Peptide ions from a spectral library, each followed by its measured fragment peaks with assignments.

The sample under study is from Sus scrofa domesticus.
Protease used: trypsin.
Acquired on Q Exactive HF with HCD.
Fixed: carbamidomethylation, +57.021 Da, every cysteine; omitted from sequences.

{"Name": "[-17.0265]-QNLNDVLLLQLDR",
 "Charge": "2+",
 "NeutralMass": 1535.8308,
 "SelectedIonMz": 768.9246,
 "peak_list": [[120.081,206],[175.119,525,"y1"],[294.704,168],[295.939,230],[301.447,637],[339.165,376,"b3"],[402.476,235],[402.540,312],[531.288,350,"y4"],[568.239,892,"b5"],[602.256,192],[644.374,657,"y5"],[667.308,334,"b6"],[757.459,566,"y6"],[870.542,999,"y7"],[871.531,211],[969.604,255,"y8"]]}
Confidence: 99%

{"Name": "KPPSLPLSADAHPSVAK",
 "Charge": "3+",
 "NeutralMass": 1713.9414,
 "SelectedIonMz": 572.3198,
 "peak_list": [[101.071,216],[102.055,97],[110.071,528,"imm. H"],[114.925,79],[119.535,88],[120.081,145],[126.055,89],[129.102,999,"y1-H2O"],[130.086,283,"y1-NH3"],[136.075,87],[143.117,121],[147.112,488,"y1"],[158.093,79],[165.138,130],[167.082,148],[169.132,90],[171.112,93],[175.118,141],[185.092,213],[187.144,620],[199.180,171],[200.103,91],[201.124,83,"y2-NH3"],[215.138,200],[227.177,133],[242.148,85,"y5-H2O++"],[243.134,88],[246.179,98],[261.124,79],[280.164,288,"int(PSL-H2O)"],[284.159,108,"int(PSV)"],[294.180,477],[298.176,143,"int(PSL)"],[301.445,150],[301.479,106],[317.216,84,"y3"],[343.199,84],[355.198,82,"y7++"],[386.239,238,"y4-H2O"],[395.227,175,"int(PPSL)"],[403.279,96],[403.344,143],[437.212,82],[455.762,230],[459.262,134],[501.302,579,"y5"],[523.323,116,"b5"],[529.622,99,"y16+++"],[597.318,173],[670.326,172],[693.325,104],[729.419,117],[745.395,129,"y15++"],[799.461,119],[800.459,245],[824.422,120,"y8"],[878.453,103],[895.469,120,"y9"],[917.516,145],[928.512,190],[982.487,233,"y10"],[1192.626,273,"y12"],[1193.609,125],[1531.545,87]]}
Confidence: 99%

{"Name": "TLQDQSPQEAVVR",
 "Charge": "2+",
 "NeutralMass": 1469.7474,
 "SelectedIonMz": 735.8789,
 "peak_list": [[101.071,327,"imm. Q"],[120.081,126],[128.715,110],[129.102,196],[129.379,114],[141.595,112],[175.119,273,"y1"],[187.144,547,"a2"],[215.138,191,"b2"],[227.312,115],[242.150,169,"int(LQ)"],[244.167,240],[261.159,134],[301.439,272],[308.705,153],[329.195,181],[347.229,160],[389.218,517],[402.681,118],[402.754,196],[759.072,138],[798.445,999,"y7"],[799.430,137],[885.478,465,"y8"],[1013.543,178,"y9"],[1128.555,474,"y10"],[1256.598,155]]}
Confidence: 99%

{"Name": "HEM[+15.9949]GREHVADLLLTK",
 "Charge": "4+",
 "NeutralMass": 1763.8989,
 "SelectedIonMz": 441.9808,
 "peak_list": [[110.071,444,"imm. H"],[129.102,400,"y1-H2O"],[130.086,159,"y1-NH3"],[136.076,121],[143.759,162],[147.112,426,"y1"],[185.165,235],[201.123,176],[214.245,280],[227.175,148,"int(LL)"],[248.160,385,"y2"],[289.129,273],[301.438,235],[301.471,153],[322.460,122],[361.243,254,"y3"],[393.505,140,"b10+++"],[402.316,150],[415.186,244],[426.787,156],[433.188,240],[447.187,999,"b7++"],[557.753,373],[589.755,571,"b10++"],[646.296,204,"b11++"],[702.430,121,"y6"]]}
Confidence: 98%